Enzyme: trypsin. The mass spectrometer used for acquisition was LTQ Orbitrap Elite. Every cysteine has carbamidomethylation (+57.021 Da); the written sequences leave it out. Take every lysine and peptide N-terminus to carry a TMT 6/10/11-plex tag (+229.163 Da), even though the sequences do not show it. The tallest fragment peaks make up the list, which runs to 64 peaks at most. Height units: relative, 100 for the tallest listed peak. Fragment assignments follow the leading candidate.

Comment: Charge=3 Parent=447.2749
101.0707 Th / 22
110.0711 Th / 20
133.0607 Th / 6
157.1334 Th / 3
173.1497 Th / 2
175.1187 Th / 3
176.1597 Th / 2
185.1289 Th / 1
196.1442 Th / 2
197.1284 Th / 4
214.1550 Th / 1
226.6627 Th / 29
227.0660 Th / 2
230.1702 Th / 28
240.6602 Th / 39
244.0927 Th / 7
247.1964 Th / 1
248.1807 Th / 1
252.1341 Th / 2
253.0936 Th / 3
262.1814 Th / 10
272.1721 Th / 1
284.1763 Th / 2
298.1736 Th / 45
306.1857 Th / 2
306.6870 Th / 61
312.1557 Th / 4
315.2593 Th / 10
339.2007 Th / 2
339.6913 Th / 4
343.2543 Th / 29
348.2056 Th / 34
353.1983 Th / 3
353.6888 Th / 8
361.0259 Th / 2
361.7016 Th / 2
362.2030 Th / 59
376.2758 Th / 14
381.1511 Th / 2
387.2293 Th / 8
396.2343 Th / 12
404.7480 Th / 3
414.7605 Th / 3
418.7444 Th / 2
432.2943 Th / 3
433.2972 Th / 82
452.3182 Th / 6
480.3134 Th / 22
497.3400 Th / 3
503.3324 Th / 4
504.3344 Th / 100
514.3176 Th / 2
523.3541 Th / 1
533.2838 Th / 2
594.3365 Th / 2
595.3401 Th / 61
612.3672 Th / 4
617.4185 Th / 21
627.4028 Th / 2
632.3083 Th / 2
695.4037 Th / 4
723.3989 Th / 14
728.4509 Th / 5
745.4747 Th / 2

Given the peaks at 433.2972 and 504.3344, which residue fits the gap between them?
For a gap of 71.0372, the match is alanine (A), with residue mass 71.0371.

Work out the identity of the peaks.
y1+ +K 376.2758 | y2+ +G 433.2972 | y3+ +A 504.3344 | y4+ +L 617.4185 | y5+ +Q 745.4747 | b1+ +L 343.2543 | b2+ +H 480.3134 | b2++ 240.6602 | b3+ +D 595.3401 | b3++ 298.1736 | b4+ +Q 723.3989 | b4++ 362.2030 | b5++ +L 418.7444 | y5-NH3+ 728.4509 | b4-H2O++ 353.1983 | b4-NH3++ 353.6888 | a1+ 315.2593 | a2+ 452.3182 | a4+ 695.4037 | int(LA-CO) 157.1334 | int(LA) 185.1289 | int(DQ) 244.0927 | int(HD) 253.0936 | int(HDQ) 381.1511 | Imm-Q 101.0707 | Imm-H 110.0711 | whole tag 230.1702

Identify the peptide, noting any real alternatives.
LHDQLAGK
P(correct): 0.99

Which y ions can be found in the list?
y1, y2, y3, y4 and y5.

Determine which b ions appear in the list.
b1, b2, b3, b4 and b5.

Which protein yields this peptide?
Phosphatidylethanolamine-binding protein 1 (Pebp1, P31044), residues 180 to 187.